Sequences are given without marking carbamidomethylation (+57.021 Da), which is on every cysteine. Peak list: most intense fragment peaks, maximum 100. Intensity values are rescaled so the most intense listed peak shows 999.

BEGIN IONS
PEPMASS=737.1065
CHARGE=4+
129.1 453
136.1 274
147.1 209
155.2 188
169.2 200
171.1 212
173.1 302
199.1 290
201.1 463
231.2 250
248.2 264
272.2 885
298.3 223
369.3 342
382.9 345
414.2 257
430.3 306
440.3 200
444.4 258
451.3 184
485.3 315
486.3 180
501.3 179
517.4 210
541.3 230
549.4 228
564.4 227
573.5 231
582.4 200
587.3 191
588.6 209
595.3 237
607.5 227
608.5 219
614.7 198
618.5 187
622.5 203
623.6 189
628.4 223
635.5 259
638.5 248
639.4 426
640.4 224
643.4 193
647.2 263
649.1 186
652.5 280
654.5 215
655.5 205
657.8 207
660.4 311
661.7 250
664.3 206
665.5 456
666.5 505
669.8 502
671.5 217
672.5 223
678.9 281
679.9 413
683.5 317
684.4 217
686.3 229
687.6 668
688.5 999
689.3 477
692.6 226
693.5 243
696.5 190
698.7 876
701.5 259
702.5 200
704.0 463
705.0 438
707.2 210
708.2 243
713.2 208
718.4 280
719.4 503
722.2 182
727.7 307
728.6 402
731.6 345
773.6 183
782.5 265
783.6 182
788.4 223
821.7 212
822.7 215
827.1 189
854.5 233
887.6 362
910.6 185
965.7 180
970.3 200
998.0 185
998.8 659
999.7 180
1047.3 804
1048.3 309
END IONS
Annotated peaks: 147.1 y_1 +K | 430.3 y_4 +PGE | 517.4 y_5 +S | 618.5 y_6 +T | 719.4 y_7 +T | 887.6 y_9 +PA | 444.4 y_9^2+ | 773.6 y_15^2+ | 970.3 y_19^2+ | 998.8 y_20^2+ +G | 1047.3 y_21^2+ +P | 698.7 y_21^3+ | 201.1 b_2 +AE | 272.2 b_3 +A | 414.2 b_5 +AA | 485.3 b_6 +A | 582.4 b_7 +P | 683.5 b_8 +T | 782.5 b_9 +V | 652.5 b_15^2+ | 564.4 b_7-H2O | 173.1 a_2
Top hit: AEAAAAPTVAPGPAQPGHVS[+79.9663]PTPATTSPGEK
Assignment confidence: about even, 50%
Alternatives: AEAAAAPTVAPGPAQPGHVSPT[+79.9663]PATTSPGEK (about even, 45%)
Measured neutral mass: 2944.397 Da

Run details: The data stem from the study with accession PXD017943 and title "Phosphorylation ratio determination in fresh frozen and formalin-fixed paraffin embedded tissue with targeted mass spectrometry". Species: Homo sapiens. Sample details: material: fresh frozen brain tissue; clinical group: normal brain. MS used: Orbitrap Fusion Lumos. Fragment masses are of low resolution, good to about 0.5 m/z.